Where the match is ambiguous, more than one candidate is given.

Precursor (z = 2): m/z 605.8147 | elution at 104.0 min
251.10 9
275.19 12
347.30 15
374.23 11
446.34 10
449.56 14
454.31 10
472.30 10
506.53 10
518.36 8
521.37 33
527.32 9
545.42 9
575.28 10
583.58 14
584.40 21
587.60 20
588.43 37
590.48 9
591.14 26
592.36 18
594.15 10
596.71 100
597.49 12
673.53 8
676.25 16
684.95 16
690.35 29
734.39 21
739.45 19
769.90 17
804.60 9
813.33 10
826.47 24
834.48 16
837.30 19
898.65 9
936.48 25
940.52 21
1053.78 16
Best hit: [+43.0058]-NLNSFAFVQK
Conf.: 0.90
Calculated mass: 1209.6142 Da | Share of listed intensity explained: 48% | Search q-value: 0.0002 | Protein match: Aspartyl/glutamyl-tRNA(Asn/Gln) amidotransferase subunit B (gatB, O30509) | Taxon: Bacillus subtilis | Neutral mass: 1209.615 Da
Matched peaks:
* 275.19 = y2
* 374.23 = y3
* 454.31 = b4-H2O
* 472.30 = b4
* 521.37 = y4
* 527.32 = y9^2
* 592.36 = y5
* 596.71 = p-H2O^2
* 690.35 = b6
* 739.45 = y6
* 826.47 = y7
* 837.30 = b7
* 936.48 = b8
* 940.52 = y8

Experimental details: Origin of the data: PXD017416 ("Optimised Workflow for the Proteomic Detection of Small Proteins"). The biological material was derived from Bacillus subtilis subsp. subtilis str. 168. The sample: strain: 168 trp+; material: cells; extract: Lys-C digest; method: LTQ Orbitrap Elite, CID. Dissociation method: CID. Expect fragment mass errors of up to 0.5 m/z.